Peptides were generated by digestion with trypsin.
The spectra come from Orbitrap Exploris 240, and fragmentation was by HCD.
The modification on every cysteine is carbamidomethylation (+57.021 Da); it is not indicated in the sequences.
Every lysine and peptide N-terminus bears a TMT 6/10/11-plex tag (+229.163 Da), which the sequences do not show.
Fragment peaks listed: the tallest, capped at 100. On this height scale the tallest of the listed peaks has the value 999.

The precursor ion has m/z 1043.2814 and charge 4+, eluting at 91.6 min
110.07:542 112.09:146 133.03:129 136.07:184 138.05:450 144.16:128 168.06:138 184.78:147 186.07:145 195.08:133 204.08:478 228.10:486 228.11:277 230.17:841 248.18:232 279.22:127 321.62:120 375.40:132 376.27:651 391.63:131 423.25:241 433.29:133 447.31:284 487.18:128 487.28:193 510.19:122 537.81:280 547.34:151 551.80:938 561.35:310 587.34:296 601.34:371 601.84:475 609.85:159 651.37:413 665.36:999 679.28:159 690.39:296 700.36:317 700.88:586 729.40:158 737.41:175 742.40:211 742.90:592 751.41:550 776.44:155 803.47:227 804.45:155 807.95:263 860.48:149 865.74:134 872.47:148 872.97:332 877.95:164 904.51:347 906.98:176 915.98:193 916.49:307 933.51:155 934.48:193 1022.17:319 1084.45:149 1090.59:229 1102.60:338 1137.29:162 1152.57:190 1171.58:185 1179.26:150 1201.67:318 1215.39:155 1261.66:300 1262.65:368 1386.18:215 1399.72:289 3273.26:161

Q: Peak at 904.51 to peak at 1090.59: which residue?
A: The gap comes to 186.08. The residue that fits is tryptophan (W), residue mass 186.08.

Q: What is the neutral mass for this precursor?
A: The neutral mass is 4169.096 Da, from (m/z − 1.00728) × 4.

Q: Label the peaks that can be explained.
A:
| m/z | ion |
|---|---|
| 376.27 | y1+ |
| 447.31 | y2+ |
| 561.35 | y3+ |
| 690.39 | y4+ |
| 803.47 | y5+ |
| 904.51 | y6+ |
| 1090.59 | y7+ |
| 1262.65 | y9+ |
| 1399.72 | y10+ |
| 700.36 | y10++ |
| 877.95 | y14++ |
| 934.48 | y15++ |
| 423.25 | b3++ |
| 487.28 | b4++ |
| 1102.60 | b5+ |
| 551.80 | b5++ |
| 1201.67 | b6+ |
| 601.34 | b6++ |
| 665.36 | b7++ |
| 700.88 | b8++ |
| 751.41 | b9++ |
| 807.95 | b10++ |
| 872.47 | b11++ |
| 915.98 | b12++ |
| 742.40 | b9-H2O++ |
| 742.90 | b9-NH3++ |
| 906.98 | b12-H2O++ |
| 195.08 | int(HG) |
| 110.07 | immonium H |
| 230.17 | whole tag |
| 601.84 | b6++ isotope |
| 916.49 | b12++ isotope |

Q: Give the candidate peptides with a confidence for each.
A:
1) KEEQEVQATLESEEVDLNAGLHGN(+0.98)WTLENAK, probability 90%

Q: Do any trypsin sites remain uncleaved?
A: The chain stayed uncut after K1, which makes 1.